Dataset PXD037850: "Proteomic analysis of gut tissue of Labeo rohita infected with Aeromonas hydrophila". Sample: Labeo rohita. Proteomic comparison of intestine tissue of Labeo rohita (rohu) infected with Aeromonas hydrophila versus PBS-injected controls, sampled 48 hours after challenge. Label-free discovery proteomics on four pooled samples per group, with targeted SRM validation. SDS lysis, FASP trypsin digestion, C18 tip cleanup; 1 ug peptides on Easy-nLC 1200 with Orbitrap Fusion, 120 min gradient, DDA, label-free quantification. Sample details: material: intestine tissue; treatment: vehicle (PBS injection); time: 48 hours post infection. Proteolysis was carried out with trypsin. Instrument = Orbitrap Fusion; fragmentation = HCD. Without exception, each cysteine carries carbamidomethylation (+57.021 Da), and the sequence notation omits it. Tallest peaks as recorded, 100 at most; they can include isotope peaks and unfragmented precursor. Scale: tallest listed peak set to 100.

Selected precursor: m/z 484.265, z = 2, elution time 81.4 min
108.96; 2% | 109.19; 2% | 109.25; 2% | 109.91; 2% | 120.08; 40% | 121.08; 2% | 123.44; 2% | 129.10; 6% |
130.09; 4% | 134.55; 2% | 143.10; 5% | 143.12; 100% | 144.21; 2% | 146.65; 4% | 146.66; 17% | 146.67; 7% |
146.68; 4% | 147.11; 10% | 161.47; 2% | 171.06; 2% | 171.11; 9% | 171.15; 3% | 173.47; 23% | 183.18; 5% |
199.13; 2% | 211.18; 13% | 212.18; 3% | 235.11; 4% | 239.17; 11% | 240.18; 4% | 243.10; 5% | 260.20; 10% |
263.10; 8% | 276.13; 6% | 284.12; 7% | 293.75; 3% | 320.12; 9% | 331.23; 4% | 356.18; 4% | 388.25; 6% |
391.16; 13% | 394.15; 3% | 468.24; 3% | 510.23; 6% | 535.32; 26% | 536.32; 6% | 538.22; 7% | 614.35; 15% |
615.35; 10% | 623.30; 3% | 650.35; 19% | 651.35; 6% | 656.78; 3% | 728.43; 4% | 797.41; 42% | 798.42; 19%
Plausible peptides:
* GIFDFGAIK (prob. 0.99)
Elemental formula: C47H70N10O12; Calculated monoisotopic mass: 966.5175 Da; Backbone bonds with an ion: 7 of 8; Precursor neutral mass: 966.515 Da; Order not fixed by the main ion series: G1-I2
What each peak is:
immonium F 120.08
immonium F iso1 121.08
y1-H2O 129.10
y1-NH3 130.09
a2 143.12
y1 147.11
b2 171.11
internal FD-CO 235.11
y2 260.20
internal FD 263.10
internal FGA 276.13
internal DFG 320.12
y3 331.23
y4 388.25
internal DFGA 391.16
y5 535.32
y5 iso1 536.32
y6 650.35
y6 iso1 651.35
y7 797.41
y7 iso1 798.42